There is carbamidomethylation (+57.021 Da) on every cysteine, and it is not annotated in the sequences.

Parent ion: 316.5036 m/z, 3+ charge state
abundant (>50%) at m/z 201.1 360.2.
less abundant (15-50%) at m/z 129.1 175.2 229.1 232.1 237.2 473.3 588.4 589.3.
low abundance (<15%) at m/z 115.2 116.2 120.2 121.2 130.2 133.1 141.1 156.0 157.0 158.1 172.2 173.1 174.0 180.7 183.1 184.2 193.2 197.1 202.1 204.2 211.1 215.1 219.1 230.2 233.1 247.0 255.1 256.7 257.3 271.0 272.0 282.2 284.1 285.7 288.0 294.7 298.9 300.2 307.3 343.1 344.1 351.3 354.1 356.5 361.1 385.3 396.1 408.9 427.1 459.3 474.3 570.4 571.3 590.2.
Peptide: MDIDLKGR
Estimated probability: 0.99
Runners-up: n/a
Mods: none
Chemical formula: C39H70N12O13S
Mass error: -1.7 ppm
Intensity explained: 44%
Bond coverage: 5 of 7
Matched peaks: 360.2: b3 or y3, 232.1: y2, 588.4: y5, 175.2: y1, 473.3: y4, 237.2: y4++, 229.1: b2-H2O or b4-H2O++, 589.3: y5 isotope, 474.3: y4 isotope, 219.1: a2, 294.7: y5++ or b5++, 247.0: b2, 215.1: y2-NH3

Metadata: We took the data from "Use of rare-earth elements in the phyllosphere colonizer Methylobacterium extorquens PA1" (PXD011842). The sample material stems from Methylorubrum extorquens PA1. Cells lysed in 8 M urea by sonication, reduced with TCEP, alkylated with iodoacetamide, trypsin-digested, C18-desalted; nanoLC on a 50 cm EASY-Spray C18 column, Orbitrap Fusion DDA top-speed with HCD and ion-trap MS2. Experimental condition: strain: PA1; material: bacterial cells; setting: in planta (Arabidopsis thaliana phyllosphere). Proteins were digested with trypsin. Acquired on Orbitrap Fusion with HCD. Fragment masses are of low resolution, good to about 0.5 m/z.